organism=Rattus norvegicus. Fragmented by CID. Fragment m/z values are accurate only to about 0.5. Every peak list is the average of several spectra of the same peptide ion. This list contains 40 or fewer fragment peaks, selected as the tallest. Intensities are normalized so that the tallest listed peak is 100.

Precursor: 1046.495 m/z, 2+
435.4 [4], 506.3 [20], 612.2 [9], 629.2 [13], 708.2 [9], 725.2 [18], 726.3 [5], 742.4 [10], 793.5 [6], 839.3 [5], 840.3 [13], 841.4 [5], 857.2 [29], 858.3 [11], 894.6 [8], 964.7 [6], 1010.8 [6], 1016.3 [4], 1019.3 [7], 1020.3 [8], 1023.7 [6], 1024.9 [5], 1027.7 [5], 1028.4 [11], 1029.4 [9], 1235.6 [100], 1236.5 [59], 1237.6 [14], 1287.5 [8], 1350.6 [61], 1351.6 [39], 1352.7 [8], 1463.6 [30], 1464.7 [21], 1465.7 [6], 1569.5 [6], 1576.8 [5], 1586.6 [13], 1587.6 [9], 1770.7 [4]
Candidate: DDNGNILDPDETSTVALFR
Confidence: 99%
Other contenders: -
Mods: none; Chemical formula: C88H138N24O35; Calculated mass: 2090.9756 Da; Matched intensity: 82%; Bond coverage: 9 of 18; Order not fixed by the main ion series: D1-N5, P9-E11, S13-V15, F18-R19
Peak labels: 435.4 is y3; 506.3 is y4; 612.2 is b6-NH3; 629.2 is b6; 725.2 is b7-NH3; 726.3 is b7-NH3 13C; 742.4 is b7; 793.5 is y7; 839.3 is b8-H2O; 840.3 is b8-NH3; 841.4 is b8-NH3 13C; 857.2 is b8; 858.3 is b8 13C; 894.6 is y8; 1235.6 is y11; 1236.5 is y11 13C; 1350.6 is y12; 1351.6 is y12 13C; 1463.6 is y13; 1464.7 is y13 13C; 1569.5 is b15-NH3; 1576.8 is y14; 1586.6 is b15; 1587.6 is b15 13C; 1770.7 is b17